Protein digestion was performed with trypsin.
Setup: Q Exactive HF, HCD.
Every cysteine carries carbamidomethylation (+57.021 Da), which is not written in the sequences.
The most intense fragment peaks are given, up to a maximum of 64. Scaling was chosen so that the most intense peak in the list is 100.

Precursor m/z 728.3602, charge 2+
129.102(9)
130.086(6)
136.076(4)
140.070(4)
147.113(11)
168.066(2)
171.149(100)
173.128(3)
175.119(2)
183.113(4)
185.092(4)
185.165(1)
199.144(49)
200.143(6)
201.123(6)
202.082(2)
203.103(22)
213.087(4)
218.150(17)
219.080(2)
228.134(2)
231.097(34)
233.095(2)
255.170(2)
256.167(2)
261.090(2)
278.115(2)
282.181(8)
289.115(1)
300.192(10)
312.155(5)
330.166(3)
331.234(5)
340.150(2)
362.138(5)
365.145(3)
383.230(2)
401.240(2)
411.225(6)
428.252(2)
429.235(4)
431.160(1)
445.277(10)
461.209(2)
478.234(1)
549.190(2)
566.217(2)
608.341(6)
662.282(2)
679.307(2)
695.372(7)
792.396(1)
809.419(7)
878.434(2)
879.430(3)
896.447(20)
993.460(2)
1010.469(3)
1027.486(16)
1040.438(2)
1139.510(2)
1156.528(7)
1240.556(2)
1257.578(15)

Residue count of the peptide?
13 residues in total.

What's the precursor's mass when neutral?
Applying (m/z − 1.00728) × 2 yields 1454.706 Da.

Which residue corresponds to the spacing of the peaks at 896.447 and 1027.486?
Observed difference: 131.039. Matching residue: methionine (M). Residue mass: 131.040.

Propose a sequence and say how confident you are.
VVTEMSNSYNIAK (0.99)

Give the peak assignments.
y1-H2O (129.102), y1-NH3 (130.086), immonium Y (136.076), y1 (147.113), a2 (171.149), b2 (199.144), y2-NH3 (201.123), internal SN (202.082), internal TE-CO (203.103), internal TE-H2O (213.087), y2 (218.150), internal MS (219.080), internal NI (228.134), internal TE (231.097), internal EM-CO (233.095), internal EM (261.090), internal YN (278.115), b3-H2O (282.181), internal SNS (289.115), b3 (300.192), internal VTE-H2O (312.155), internal VTE (330.166), y3 (331.234), internal TEM (362.138), internal NSY (365.145), a4 (401.240), b4-H2O (411.225), y4-NH3 (428.252), b4 (429.235), y4 (445.277), internal VTEM (461.209), y5 (608.341), y6 (695.372), y7-NH3 (792.396), y7 (809.419), y8-H2O (878.434), y8 (896.447), y9-NH3 (1010.469), y9 (1027.486), y10-NH3 (1139.510), y10 (1156.528), y11-NH3 (1240.556), y11 (1257.578)

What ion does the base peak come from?
What appears at m/z 171.149 is a2, namely the first 2 residues (VV), charge 1+, minus CO.

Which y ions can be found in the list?
y1, y2, y3, y4, y5, y6, y7, y8, y9, y10 and y11.

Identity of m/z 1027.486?
mz=1027.486; ion=y9; description=the last 9 residues (MSNSYNIAK), charge 1+